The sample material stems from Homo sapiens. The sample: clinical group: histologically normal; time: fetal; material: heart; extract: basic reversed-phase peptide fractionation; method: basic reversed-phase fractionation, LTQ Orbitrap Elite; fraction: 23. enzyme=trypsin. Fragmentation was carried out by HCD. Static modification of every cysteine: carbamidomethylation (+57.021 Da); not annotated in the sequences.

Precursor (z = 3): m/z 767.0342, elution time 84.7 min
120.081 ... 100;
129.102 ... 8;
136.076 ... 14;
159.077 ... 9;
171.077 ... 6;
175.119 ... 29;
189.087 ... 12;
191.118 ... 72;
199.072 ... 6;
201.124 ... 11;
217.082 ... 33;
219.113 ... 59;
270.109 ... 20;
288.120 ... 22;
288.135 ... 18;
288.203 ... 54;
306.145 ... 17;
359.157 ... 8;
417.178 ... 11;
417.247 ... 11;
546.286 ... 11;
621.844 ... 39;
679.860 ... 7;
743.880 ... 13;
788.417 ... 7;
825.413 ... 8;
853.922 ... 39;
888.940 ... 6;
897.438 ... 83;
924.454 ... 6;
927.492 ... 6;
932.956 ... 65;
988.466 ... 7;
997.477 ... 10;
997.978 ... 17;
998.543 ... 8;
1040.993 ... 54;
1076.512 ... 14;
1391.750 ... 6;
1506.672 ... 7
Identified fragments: 175.119 = y1 +R, 288.203 = y2 +I, 417.247 = y3 +E, 546.286 = y4 +E, 788.417 = y6 +LE, 621.844 = y10++, 743.880 = y12++ +Q[+0.9840]D, 825.413 = y13++ +Y, 853.922 = y14++ +G, 897.438 = y15++ +S, 932.956 = y16++ +A, 997.477 = y17++ +E, 1040.993 = y18++ +S, 1076.512 = y19++ +A, 219.113 = b2 +FA, 306.145 = b3 +S, 927.492 = y7-NH3, 988.466 = y17-H2O++, 288.135 = b3-H2O, 417.178 = b4-H2O, 191.118 = a2, 159.077 = int(AS), 189.087 = int(SE-CO), 199.072 = int(SE-H2O), 217.082 = int(SE), 270.109 = int(ASE-H2O), 288.120 = int(ASE), 359.157 = int(ASEA), 120.081 = imm(F), 136.076 = imm(Y), 997.978 = y17++ M+1
Suggested sequence: FASEASGYQ[+0.9840]DNIARLEEEIR (probable, 85%); FASEASGYQDN[+0.9840]IARLEEEIR (outside chance, 15%)
Mods: deamidation on Q9
Intensity explained: 93%
Taxon: Homo sapiens